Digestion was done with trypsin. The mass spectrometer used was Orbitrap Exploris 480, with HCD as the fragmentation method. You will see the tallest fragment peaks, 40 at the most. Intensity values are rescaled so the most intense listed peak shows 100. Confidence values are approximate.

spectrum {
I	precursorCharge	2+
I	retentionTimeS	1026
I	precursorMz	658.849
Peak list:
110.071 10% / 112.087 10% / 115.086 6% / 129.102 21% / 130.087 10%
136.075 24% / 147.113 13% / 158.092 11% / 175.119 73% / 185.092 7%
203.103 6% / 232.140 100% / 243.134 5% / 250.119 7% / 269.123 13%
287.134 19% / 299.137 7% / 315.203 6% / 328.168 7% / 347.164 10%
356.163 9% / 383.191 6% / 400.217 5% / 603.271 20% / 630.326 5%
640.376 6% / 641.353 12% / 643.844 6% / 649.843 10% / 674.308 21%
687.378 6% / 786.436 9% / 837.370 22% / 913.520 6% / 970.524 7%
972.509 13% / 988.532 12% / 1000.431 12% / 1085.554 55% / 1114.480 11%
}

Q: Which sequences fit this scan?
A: STRGEVLAVGN[+0.9840]GR (high, 99%)

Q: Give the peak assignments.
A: 112.09 [imm. R-NH3] | 158.09 [y1-NH3] | 175.12 [y1] | 232.14 [y2] | 328.17 [b3-NH3] | 347.16 [y3] | 630.33 [b6] | 649.84 [prec-H2O²⁺] | 687.38 [y7] | 786.44 [y8] | 913.52 [b9] | 970.52 [b10] | 972.51 [y10] | 1085.55 [b11]

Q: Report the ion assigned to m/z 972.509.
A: Ion y10 is the peak at m/z 972.509: the last 10 residues (GEVLAVGNGR), charge 1+.

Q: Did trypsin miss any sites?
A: 1 left uncut: after R3.

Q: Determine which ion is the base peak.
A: m/z 232.140 corresponds to y2, i.e. the last 2 residues (GR), charge 1+.

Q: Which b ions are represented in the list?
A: b6, b9, b10 and b11.